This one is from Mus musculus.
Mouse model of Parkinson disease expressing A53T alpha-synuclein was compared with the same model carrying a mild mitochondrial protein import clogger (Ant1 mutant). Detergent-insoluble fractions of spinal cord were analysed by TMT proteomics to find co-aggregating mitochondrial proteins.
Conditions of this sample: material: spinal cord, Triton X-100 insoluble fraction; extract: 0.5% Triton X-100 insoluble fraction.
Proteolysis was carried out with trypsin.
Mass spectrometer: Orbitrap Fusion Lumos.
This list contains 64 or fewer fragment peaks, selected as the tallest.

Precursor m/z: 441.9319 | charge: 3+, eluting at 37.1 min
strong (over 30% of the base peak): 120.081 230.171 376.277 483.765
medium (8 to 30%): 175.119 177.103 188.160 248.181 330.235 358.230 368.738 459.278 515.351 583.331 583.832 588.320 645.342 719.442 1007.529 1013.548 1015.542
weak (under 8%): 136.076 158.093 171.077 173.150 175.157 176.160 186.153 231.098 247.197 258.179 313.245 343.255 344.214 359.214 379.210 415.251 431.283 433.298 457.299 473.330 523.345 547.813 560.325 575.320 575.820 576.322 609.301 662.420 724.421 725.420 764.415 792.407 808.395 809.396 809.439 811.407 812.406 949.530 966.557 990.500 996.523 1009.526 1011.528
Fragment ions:
ion	m/z
y(1)	376.277
y(4)^2	368.738
y(6)	966.557
b(1)	358.230
b(2)	459.278
b(3)	588.320
b(4)	645.342
b(5)	792.407
y(2)-17	515.351
y(2)-17^2	258.179
y(3)-17	662.420
y(4)-17	719.442
y(6)-17	949.530
a(1)	330.235
a(2)	431.283
a(3)	560.325
a(5)	764.415
imm. F	120.081
whole tag	230.171
Peptide: [+229.1629]-QTEGFRK[+229.1629] [99%]
Mods: a TMT 6/10/11-plex tag on the N-terminus and a TMT 6/10/11-plex tag on K7
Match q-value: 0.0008
Protein match: ArfGAP with dual PH domains 1 (Adap1, E9PY16)
Protein's organism: Mus musculus
Measured neutral mass: 1322.774 Da
Residues whose order the peaks leave open: none